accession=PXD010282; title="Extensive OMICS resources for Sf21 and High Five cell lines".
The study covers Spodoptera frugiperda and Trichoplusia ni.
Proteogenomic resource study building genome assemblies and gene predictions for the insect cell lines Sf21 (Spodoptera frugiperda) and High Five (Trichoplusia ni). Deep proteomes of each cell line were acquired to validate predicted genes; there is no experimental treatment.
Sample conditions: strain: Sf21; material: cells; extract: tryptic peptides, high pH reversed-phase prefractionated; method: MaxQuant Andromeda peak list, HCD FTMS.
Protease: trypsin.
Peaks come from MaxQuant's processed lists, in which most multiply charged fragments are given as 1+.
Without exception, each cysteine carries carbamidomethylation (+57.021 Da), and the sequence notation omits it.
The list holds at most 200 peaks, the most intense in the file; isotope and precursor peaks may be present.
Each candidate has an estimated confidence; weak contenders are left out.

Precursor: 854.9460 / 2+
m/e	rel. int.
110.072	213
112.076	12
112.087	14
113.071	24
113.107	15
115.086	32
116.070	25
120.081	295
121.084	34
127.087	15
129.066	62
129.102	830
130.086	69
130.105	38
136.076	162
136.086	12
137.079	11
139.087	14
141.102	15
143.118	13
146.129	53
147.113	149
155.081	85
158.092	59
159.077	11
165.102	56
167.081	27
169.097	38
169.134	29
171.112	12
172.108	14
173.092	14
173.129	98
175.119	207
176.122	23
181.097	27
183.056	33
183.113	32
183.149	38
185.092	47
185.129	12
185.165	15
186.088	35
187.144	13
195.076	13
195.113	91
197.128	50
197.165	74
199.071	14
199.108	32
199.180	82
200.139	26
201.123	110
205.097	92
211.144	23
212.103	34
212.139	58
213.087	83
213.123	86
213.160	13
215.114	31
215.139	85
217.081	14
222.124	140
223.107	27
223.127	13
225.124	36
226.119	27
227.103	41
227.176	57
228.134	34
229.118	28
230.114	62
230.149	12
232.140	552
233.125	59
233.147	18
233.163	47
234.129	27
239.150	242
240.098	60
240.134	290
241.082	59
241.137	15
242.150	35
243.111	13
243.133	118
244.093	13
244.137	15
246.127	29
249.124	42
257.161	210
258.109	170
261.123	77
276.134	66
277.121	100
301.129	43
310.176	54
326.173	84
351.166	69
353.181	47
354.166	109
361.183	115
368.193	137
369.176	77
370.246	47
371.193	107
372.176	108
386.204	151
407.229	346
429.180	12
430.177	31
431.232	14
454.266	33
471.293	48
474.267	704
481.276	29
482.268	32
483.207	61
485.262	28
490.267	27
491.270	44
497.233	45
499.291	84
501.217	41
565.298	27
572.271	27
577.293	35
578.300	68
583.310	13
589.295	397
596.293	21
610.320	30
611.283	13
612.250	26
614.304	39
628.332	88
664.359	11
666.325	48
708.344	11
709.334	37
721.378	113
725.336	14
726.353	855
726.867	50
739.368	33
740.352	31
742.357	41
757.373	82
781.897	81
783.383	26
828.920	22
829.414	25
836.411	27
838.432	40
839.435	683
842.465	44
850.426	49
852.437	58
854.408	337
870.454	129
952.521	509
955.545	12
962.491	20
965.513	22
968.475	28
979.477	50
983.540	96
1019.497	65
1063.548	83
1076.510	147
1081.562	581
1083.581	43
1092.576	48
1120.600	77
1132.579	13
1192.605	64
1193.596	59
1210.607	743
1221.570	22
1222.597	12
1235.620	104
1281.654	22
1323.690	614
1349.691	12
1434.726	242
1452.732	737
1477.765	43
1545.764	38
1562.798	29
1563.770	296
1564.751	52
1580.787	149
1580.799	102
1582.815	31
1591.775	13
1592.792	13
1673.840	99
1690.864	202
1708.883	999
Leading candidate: KQELEELLHDLEGR - confident, 99%
Formula: C73H121N21O26
Precursor mass error: -1.0 ppm
Explained intensity: 63%
Bonds covered: 13 of 13
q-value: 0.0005
Precursor neutral mass: 1707.877 Da
Identified fragments:
- 175.119: y1
- 232.140: y2
- 361.183: y3
- 474.267: y4
- 589.295: y5
- 726.353: y6
- 839.435: y7
- 952.521: y8
- 1081.562: y9
- 1210.607: y10
- 1323.690: y11
- 1452.732: y12
- 726.867: y12++
- 1580.787: y13
- 257.161: b2
- 386.204: b3
- 499.291: b4
- 628.332: b5
- 757.373: b6
- 870.454: b7
- 983.540: b8
- 1120.600: b9
- 1235.620: b10
- 1477.765: b12
- 158.092: y1-NH3
- 215.114: y2-NH3
- 572.271: y5-NH3
- 708.344: y6-H2O
- 1063.548: y9-H2O
- 1192.605: y10-H2O
- 1434.726: y12-H2O
- 1563.770: y13-NH3
- 781.897: y13-H2O++
- 239.150: b2-H2O
- 240.134: b2-NH3
- 368.193: b3-H2O
- 369.176: b3-NH3
- 481.276: b4-H2O
- 610.320: b5-H2O
- 740.352: b6-NH3
- 471.293: a4
- 842.465: a7
- 955.545: a8
- 1708.883: prec
- 199.180: internal LL-CO
- 201.123: internal DL-CO
- 215.139: internal EL-CO
- 225.124: internal EL-H2O
- 227.176: internal LL
- 229.118: internal DL
- 230.114: internal QE-CO
- 240.098: internal QE-H2O
- 243.133: internal EL
- 258.109: internal QE
- 353.181: internal QEL-H2O
- 354.166: internal ELE-H2O
- 371.193: internal QEL
- 372.176: internal ELE
- 485.262: internal LEEL
- 501.217: internal ELEE
- 110.072: immonium H
- 112.087: immonium R-NH3
- 176.122: y1 isotope
- 241.137: b2-NH3 isotope
- 244.137: internal EL isotope